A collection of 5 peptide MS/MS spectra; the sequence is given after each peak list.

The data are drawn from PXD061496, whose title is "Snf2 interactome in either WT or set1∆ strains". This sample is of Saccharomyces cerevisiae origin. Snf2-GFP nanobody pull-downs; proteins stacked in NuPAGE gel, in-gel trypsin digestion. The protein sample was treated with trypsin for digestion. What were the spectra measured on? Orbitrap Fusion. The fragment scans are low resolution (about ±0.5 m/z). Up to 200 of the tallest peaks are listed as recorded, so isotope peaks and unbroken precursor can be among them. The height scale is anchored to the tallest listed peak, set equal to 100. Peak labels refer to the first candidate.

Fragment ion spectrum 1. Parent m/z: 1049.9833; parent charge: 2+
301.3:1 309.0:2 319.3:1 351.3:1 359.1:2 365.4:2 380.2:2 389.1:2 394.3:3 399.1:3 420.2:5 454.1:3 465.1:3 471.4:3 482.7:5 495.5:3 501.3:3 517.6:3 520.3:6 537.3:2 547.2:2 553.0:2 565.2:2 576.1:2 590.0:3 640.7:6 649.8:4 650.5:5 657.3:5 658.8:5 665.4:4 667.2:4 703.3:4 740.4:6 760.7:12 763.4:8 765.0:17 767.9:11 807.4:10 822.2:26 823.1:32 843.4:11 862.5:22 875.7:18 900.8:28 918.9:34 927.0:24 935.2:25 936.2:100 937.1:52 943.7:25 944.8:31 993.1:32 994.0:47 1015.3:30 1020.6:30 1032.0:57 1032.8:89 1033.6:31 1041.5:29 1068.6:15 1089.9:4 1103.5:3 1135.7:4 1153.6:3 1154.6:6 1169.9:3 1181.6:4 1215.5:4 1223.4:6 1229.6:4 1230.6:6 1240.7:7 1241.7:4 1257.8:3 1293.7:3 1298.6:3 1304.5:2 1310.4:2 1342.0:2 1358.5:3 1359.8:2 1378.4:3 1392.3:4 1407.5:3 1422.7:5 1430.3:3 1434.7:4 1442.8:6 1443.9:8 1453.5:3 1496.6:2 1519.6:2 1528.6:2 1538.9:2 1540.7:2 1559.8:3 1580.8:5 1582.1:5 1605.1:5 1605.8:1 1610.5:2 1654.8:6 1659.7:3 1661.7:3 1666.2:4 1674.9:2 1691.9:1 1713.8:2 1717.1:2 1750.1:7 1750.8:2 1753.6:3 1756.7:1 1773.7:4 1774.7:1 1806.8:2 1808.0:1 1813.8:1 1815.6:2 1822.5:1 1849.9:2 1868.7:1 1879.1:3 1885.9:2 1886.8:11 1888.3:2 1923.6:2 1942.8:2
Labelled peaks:
520.3  y6
657.3  y7
665.4  b7
862.5  b18^2
943.7  y20^2
1015.3  b11-18
1103.5  b12-17
1153.6  y12
1229.6  a13
1434.7  y15
1442.8  b15
First choice: GRHGSGLGHSSSHGQHGSGSGR (prob. 0.90)
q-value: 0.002
Protein match: Hornerin (HRNR, Q86YZ3)

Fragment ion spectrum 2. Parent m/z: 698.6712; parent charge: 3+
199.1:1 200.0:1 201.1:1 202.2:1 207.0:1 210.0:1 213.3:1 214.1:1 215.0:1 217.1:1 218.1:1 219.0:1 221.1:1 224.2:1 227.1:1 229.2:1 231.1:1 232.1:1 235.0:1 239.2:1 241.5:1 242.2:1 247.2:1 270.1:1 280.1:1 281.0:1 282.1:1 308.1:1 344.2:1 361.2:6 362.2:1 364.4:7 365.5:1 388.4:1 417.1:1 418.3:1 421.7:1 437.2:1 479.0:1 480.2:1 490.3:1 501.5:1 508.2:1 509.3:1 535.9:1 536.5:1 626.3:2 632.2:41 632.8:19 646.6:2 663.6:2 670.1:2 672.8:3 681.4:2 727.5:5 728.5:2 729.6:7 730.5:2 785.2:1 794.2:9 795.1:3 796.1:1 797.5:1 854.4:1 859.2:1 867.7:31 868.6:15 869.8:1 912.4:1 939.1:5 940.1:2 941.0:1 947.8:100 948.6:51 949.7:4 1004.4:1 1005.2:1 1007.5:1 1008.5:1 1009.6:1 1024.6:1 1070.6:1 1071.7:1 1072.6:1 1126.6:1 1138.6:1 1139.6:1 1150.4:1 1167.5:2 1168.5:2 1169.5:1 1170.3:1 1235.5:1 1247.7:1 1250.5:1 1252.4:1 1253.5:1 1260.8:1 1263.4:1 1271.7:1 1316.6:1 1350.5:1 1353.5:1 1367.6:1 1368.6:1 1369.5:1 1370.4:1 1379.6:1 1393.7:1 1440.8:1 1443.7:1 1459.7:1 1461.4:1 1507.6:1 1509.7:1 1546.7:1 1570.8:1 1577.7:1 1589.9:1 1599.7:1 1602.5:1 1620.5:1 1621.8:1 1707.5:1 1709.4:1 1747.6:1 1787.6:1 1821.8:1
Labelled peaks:
361.2  b3
362.2  b3 iso1
364.4  y6^2
632.2  y15^3
672.8  y11^2
727.5  y6
728.5  y6 iso1
729.6  y12^2
794.2  y13^2
867.7  y14^2
947.8  y15^2
First choice: SIC[+57.0215]FENC[+57.0215]LNNDPEILKK (prob. 0.90)
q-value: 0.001
Protein match: SWI/SNF chromatin-remodeling complex subunit SWI1 (SWI1, P09547)

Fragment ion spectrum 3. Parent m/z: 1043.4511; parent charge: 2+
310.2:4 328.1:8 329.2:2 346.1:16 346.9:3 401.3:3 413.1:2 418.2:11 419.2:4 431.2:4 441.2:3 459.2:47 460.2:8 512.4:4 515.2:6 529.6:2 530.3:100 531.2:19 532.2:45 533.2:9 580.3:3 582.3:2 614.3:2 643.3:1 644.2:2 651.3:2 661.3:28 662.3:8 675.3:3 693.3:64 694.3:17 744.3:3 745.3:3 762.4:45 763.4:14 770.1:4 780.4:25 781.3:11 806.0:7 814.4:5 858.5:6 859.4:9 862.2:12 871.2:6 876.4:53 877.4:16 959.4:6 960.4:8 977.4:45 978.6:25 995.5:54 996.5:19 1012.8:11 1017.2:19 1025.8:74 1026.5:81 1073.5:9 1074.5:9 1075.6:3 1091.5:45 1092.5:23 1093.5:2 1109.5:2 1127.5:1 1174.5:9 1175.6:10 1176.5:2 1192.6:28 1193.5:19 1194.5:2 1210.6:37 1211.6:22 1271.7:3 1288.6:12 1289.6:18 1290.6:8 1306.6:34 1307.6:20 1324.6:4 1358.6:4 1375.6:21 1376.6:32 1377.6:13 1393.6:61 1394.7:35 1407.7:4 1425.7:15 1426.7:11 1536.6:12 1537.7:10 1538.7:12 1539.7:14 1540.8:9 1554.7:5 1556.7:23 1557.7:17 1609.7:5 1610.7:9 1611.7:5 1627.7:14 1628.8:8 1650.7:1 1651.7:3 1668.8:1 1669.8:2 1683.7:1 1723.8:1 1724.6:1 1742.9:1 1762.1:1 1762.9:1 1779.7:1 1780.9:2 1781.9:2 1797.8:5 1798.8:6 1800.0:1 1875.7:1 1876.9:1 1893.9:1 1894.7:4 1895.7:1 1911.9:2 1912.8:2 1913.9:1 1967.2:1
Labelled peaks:
328.1  b3-18
346.1  b3
401.3  y3-17
418.2  y3
419.2  y3 iso1
431.2  a4
441.2  b4-18
459.2  b4
460.2  b4 iso1
512.4  b5-18
515.2  y4-17
530.3  b5
531.2  b5 iso1
532.2  y4
533.2  y4 iso1
644.2  y5-17
661.3  y5
662.3  y5 iso1
675.3  b6-18
693.3  b6
694.3  b6 iso1
744.3  y6-18
745.3  y6-17
762.4  y6
763.4  y6 iso1
780.4  b7
781.3  b7 iso1
814.4  y14^2
858.5  y7-18
859.4  y7-17
876.4  y7
959.4  y8-18
960.4  y8-17
977.4  y8
978.6  y8 iso1
995.5  b9
996.5  b9 iso1
1073.5  y9-18
1074.5  y9-17
1075.6  y9-17 iso1
1091.5  y9
1109.5  b10
1174.5  y10-18
1175.6  y10-17
1176.5  y10-17 iso1
1192.6  y10
1210.6  b11
1211.6  b11 iso1
1288.6  y11-18
1289.6  y11-17
1290.6  y11-17 iso1
1306.6  y11
1324.6  b12
1375.6  y12-18
1376.6  y12-17
1377.6  y12-17 iso1
1393.6  y12
1394.7  y12 iso1
1407.7  b13-18
1425.7  b13
1426.7  b13 iso1
1536.6  b14-18
1538.7  y13-18
1539.7  y13-17
1540.8  y13-17 iso1
1554.7  b14
1556.7  y13
1557.7  y13 iso1
1609.7  y14-18
1610.7  y14-17
1611.7  y14-17 iso1
1627.7  y14
1628.8  y14 iso1
1650.7  b15-18
1651.7  b15-17
1668.8  b15
1779.7  b16-18
1780.9  b16-17
1781.9  b16-17 iso1
1797.8  b16
1798.8  b16 iso1
1894.7  b17-17
1895.7  b17-17 iso1
1911.9  b17
1912.8  b17 iso1
First choice: [+42.0106]-SSEIAYSNTNTNTENENR (prob. 0.99)
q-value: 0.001
Protein match: Transcription regulatory protein SNF11 (SNF11, P38956)

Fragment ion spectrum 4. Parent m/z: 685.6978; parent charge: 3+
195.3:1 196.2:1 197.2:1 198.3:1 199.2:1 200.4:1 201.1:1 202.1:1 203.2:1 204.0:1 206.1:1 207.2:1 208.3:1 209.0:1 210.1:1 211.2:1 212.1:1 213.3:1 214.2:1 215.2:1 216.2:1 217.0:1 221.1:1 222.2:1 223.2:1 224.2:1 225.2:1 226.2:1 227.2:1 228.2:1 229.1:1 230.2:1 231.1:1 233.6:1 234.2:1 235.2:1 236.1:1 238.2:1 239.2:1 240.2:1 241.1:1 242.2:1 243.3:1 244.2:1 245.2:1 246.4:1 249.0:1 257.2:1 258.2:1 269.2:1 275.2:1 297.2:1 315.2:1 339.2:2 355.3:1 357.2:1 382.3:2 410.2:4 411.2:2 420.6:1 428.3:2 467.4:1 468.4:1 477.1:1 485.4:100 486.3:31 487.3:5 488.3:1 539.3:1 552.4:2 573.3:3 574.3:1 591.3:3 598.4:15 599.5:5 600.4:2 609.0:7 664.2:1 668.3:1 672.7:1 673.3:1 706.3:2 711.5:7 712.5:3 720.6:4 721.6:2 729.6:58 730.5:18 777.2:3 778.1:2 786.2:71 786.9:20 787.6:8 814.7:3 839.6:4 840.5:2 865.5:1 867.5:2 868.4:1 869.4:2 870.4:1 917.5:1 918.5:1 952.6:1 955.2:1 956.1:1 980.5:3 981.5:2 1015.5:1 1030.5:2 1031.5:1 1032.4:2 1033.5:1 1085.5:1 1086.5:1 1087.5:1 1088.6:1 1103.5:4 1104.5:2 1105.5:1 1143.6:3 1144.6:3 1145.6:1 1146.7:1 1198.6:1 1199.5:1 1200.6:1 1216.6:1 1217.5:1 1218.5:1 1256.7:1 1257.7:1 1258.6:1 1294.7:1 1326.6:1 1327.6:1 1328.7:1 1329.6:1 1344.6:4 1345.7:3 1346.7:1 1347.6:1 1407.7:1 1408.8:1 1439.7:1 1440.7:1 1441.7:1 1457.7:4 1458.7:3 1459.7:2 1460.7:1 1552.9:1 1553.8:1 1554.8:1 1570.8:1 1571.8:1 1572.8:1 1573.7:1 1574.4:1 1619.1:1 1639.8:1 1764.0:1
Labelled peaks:
410.2  b4-18
485.4  y4
486.3  y4 iso1
573.3  b5-18
574.3  b5-18 iso1
591.3  b5
598.4  y5
599.5  y5 iso1
609.0  b10^2
711.5  y6
712.5  y6 iso1
720.6  b12-18^2
729.6  b12^2
786.2  b13^2
814.7  y13^2
839.6  y7
840.5  y7 iso1
1103.5  b9
1104.5  b9 iso1
1344.6  b11
1345.7  b11 iso1
1457.7  b12
1458.7  b12 iso1
First choice: ENALYDYYALQLLPLQK (prob. 0.99)
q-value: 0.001
Protein match: Transcription regulatory protein SNF2 (SNF2, P22082)

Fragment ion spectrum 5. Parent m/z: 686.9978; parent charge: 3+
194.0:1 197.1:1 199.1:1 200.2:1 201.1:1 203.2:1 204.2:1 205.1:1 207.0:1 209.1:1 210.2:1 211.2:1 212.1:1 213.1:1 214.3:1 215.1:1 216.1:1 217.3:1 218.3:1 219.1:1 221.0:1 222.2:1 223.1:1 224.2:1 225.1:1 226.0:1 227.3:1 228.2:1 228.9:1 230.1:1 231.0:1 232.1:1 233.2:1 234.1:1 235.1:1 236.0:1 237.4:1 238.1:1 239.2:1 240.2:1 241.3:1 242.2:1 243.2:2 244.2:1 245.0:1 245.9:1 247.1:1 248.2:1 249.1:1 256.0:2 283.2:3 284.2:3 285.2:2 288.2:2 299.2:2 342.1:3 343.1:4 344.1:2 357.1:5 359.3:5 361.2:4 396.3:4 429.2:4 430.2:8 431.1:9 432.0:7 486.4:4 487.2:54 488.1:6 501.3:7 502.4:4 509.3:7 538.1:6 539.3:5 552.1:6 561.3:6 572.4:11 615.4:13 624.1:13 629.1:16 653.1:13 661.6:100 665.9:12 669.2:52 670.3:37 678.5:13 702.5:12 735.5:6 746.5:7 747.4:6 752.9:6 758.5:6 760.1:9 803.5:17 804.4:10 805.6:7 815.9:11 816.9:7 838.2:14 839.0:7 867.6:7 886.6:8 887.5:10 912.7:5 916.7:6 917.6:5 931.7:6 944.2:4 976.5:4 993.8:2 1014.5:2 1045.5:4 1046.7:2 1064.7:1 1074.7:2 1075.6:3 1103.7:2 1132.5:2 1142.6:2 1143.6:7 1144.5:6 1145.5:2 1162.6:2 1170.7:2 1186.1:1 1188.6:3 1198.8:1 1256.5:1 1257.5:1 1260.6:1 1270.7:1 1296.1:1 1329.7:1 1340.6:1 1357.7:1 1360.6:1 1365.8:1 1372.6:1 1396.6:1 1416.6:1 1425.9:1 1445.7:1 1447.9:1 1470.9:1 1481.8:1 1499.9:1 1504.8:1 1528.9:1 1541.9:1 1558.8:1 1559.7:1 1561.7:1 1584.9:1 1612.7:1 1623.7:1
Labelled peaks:
501.3  y5
572.4  b9^2
615.4  y6
629.1  b10^2
702.5  y7
803.5  y8
804.4  y8 iso1
867.6  b7
916.7  y9
1014.5  b8
1045.5  y10
1143.6  b9
1144.5  b9 iso1
First choice: NSYQNFLM[+15.9949]EITSNPSVAK (prob. 0.90)
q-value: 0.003
Protein match: Transcription factor PDR1 (PDR1, P12383)